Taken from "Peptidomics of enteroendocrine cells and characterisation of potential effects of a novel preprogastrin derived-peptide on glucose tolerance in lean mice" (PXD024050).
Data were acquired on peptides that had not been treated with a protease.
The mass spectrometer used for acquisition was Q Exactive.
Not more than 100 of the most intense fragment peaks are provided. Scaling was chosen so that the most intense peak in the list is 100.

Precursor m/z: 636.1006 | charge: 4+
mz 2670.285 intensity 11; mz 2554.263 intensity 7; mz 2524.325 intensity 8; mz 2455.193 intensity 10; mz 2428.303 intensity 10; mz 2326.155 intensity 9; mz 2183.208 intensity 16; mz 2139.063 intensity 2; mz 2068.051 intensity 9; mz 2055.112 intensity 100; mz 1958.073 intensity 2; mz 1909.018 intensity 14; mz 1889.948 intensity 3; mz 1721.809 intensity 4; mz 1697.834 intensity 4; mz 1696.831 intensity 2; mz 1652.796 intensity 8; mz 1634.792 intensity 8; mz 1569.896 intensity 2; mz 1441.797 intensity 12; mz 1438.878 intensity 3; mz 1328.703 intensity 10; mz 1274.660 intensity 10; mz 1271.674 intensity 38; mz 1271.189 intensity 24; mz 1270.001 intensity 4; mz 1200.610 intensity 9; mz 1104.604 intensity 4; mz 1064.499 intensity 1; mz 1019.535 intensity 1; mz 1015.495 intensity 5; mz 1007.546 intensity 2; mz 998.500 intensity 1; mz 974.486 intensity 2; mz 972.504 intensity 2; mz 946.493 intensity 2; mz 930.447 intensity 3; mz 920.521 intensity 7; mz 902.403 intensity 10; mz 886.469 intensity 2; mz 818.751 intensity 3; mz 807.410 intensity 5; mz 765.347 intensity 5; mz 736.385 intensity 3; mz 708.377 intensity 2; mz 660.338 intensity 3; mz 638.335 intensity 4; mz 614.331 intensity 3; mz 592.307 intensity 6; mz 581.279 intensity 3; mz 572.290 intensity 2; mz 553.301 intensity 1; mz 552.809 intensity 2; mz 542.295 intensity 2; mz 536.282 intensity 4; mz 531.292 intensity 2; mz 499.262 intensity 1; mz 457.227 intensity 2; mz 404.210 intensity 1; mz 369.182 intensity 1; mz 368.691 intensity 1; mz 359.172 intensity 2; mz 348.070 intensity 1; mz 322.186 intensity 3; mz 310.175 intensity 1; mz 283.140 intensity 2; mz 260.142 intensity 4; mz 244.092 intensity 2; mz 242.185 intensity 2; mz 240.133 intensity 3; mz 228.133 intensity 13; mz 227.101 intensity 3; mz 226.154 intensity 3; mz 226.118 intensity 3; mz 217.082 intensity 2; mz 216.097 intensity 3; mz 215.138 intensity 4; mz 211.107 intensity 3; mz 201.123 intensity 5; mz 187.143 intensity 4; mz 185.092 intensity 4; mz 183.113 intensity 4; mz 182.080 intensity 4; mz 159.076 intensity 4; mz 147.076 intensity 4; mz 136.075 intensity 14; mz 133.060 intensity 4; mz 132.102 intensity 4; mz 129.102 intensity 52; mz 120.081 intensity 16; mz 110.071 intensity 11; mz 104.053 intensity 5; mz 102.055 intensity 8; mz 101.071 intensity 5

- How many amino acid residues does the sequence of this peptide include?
  Length: 22 residues.

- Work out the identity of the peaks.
  y2 +RF = 322.186 | y4 +VD = 536.282 | y6 +ND = 765.347 | y7 +H = 902.403 | y8 +I = 1015.495 | y9 2+ +K = 572.290 | y10 +G = 1200.610 | y11 +K = 1328.703 | y12 +I = 1441.797 | y13 +K = 1569.896 | y17 = 1958.073 | y18 +P = 2055.112 | y19 +K = 2183.208 | y21 +NM = 2428.303 | b2 +LN = 228.133 | b3 +M = 359.172 | b9 = 972.504 | y10-NH3 2+ = 592.307 | y18-NH3 2+ = 1019.535 | b2-NH3 = 211.107 | b10-NH3 2+ = 542.295 | parent 2+ = 1271.189 | internal-PGMSLK = 614.331 | M immonium = 104.053 | H immonium = 110.071 | F immonium = 120.081

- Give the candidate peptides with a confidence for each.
  LNMKPGMSLKIKGKIHNDVDRF
P(correct): 99%

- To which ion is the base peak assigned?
  The annotation at m/z 2055.112 is y18, which stands for the last 18 residues (PGMSLKIKGKIHNDVDRF), charge 1+.

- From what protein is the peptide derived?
  Galectin-2 (Lgals2, Q9CQW5), residues 10 to 31.

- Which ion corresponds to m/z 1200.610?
  For m/z 1200.610, the assignment is y10: the last 10 residues (GKIHNDVDRF), charge 1+.

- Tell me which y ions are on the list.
  y2, y4, y6, y7, y8, y9, y10, y11, y12, y13, y17, y18, y19 and y21.